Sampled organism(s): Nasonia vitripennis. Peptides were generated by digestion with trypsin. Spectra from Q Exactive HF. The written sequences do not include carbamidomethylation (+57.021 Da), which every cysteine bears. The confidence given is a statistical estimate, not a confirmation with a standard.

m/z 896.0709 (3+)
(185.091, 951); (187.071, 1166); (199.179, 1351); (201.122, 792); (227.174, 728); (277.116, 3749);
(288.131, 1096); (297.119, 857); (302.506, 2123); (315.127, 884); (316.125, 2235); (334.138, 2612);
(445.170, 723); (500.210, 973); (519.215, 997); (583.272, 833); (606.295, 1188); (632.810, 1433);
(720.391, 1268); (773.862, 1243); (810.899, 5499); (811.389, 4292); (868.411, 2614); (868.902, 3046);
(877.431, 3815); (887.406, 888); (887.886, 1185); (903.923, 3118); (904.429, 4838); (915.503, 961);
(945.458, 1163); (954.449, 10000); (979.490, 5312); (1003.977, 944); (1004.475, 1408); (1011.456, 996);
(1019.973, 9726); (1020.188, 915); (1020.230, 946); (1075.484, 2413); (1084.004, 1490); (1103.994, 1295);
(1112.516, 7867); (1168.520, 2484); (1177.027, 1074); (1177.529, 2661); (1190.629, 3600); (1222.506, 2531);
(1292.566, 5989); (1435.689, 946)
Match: EGFEGQMTADNIEVGICDANGFRR
ID confidence: 99%
Could also be: nothing close
Modified residues: only the fixed ones
Theoretical neutral mass: 2685.1911 Da
Precursor mass error: -0.1 ppm
Share of listed intensity explained: 60%
Protein: Proteasome subunit alpha type (100115262, A0A7M7G9N9)
Residues: 197-220
Organism: Nasonia vitripennis
Observed mass: 2685.191 Da
Assignments:
(185.091, 951) <?>; (187.071, 1166) <b2>; (199.179, 1351) <?>; (201.122, 792) <?>; (227.174, 728) <?>; (277.116, 3749) <int FE>;
(288.131, 1096) <?>; (297.119, 857) <int EGQ-18>; (302.506, 2123) <?>; (315.127, 884) <int EGQ>; (316.125, 2235) <b3-18>; (334.138, 2612) <b3>;
(445.170, 723) <b4-18>; (500.210, 973) <?>; (519.215, 997) <?>; (583.272, 833) <y10^2>; (606.295, 1188) <?>; (632.810, 1433) <y11^2>;
(720.391, 1268) <y6>; (773.862, 1243) <?>; (810.899, 5499) <y14^2>; (811.389, 4292) <?>; (868.411, 2614) <y15^2>; (868.902, 3046) <?>;
(877.431, 3815) <?>; (887.406, 888) <?>; (887.886, 1185) <?>; (903.923, 3118) <y16^2>; (904.429, 4838) <y16^2+i>; (915.503, 961) <?>;
(945.458, 1163) <y17-18^2>; (954.449, 10000) <y17^2>; (979.490, 5312) <?>; (1003.977, 944) <?>; (1004.475, 1408) <?>; (1011.456, 996) <y18-17^2>;
(1019.973, 9726) <y18^2>; (1020.188, 915) <?>; (1020.230, 946) <?>; (1075.484, 2413) <y19-17^2>; (1084.004, 1490) <y19^2>; (1103.994, 1295) <y20-17^2>;
(1112.516, 7867) <y20^2>; (1168.520, 2484) <y21-17^2>; (1177.027, 1074) <y21^2>; (1177.529, 2661) <y21^2+i>; (1190.629, 3600) <?>; (1222.506, 2531) <?>;
(1292.566, 5989) <?>; (1435.689, 946) <?>